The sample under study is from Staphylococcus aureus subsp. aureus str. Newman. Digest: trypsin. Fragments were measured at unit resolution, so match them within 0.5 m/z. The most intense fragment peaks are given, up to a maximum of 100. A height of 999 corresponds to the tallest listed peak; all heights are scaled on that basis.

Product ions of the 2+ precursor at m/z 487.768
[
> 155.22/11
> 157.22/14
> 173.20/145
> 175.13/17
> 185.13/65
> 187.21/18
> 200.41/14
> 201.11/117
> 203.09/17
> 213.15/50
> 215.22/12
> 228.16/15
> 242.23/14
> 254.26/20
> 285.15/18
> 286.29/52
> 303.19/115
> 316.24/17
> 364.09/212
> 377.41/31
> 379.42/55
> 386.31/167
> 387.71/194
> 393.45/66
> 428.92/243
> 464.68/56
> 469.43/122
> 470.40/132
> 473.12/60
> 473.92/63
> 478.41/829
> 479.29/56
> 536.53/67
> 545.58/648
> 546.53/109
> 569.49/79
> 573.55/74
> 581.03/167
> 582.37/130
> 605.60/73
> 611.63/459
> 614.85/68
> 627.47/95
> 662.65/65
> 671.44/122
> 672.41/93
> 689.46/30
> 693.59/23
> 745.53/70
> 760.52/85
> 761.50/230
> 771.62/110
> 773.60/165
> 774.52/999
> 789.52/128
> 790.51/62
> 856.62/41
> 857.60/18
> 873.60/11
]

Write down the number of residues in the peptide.
Its length is 8 residues.

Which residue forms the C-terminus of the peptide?
R = arginine.

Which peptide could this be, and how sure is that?
TVFNNLTR(+10.01)
Assignment confidence: 0.95

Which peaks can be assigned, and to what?
ion	m/z
a2+	173.20
y1+	185.13
b2+	201.11
y2+	286.29
y6++	387.71
precursor-H2O++	478.41
y5+	627.47
b6-H2O+	671.44
b6+	689.46
b7-NH3+	773.60
y6+	774.52
y7-NH3+	856.62
y7-NH3+ isotope	857.60